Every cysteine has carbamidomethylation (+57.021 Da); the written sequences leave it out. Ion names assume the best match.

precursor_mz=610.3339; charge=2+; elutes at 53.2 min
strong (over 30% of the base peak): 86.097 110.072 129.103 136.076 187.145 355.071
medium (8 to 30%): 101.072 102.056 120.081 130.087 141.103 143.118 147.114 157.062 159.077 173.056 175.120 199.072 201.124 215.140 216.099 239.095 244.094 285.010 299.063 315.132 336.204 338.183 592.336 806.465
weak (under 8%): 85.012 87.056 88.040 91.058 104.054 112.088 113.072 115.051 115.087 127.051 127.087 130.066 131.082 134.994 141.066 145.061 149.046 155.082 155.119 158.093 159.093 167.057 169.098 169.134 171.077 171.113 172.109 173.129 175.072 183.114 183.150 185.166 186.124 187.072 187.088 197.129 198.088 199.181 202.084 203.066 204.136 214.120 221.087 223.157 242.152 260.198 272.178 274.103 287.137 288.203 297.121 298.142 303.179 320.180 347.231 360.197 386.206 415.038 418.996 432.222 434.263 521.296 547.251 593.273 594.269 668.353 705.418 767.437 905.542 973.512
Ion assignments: y1+ +K (147.114), y2+ +L (260.198), y3+ +S (347.231), y4+ +S (434.263), y5+ +S (521.296), y6+ +A (592.336), y7+ +I (705.418), y8+ +T (806.465), y9+ +V (905.542), b2+ +N(+0.98)G (173.056), b3+ +A (244.094), b4+ +A (315.132), y1-H2O+ (129.103), y1-NH3+ (130.087), b4-H2O+ (297.121), a1+ (88.040), a2+ (145.061), a3+ (216.099), a4+ (287.137), internal AAV (242.152), Imm-L/I (86.097)
Peptide: N(+0.98)GAAVTIASSSLK, 98%
Chemical formula: C51H90N14O20
Calculated mass: 1218.6456 Da
Error: +6.3 ppm
Share of listed intensity explained: 34%
Measured neutral mass: 1218.653 Da
Order not fixed by the main ion series: N1-G2

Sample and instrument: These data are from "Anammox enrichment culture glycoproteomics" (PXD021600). The study covers Candidatus Kuenenia stuttgartensis and Candidatus Brocadia sapporoensis. The study characterises the surface-layer protein glycosylation of anammox bacteria, mainly Ca. Kuenenia stuttgartiensis, using a new untargeted glycoproteomics approach that bins glycan masses from high-resolution shotgun proteomics data. Enrichment culture biomass and a gel-isolated putative surface-layer protein of Ca. Brocadia sapporoensis were analysed. Sample conditions: material: enrichment culture biomass. Enzyme: trypsin. Setup: Q Exactive, HCD.